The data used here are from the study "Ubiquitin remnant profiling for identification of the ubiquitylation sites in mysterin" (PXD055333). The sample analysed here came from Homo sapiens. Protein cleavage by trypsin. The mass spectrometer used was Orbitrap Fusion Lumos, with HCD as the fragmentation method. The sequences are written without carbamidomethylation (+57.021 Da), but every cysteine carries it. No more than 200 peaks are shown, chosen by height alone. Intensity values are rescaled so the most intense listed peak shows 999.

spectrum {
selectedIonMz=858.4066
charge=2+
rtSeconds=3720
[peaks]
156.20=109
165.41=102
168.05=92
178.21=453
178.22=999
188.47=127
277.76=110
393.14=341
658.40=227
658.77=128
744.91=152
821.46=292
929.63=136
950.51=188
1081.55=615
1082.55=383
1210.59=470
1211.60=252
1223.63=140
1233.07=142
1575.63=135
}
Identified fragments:
mz,ion
1081.55,y7
1210.59,y8
1082.55,y7 iso1
393.14,b3
821.46,y5
1211.60,y8 iso1
658.40,y4
950.51,y6
Call: YDNLEMEYLQK(gg)R
P(correct): 0.99
Competing matches: none close
Formula: C74H114N20O25S
Error: +0.1 ppm
Bonds covered: 6 of 11
Protein match: Nuclear pore complex protein Nup133 (NUP133, Q8WUM0)
Observed mass: 1714.799 Da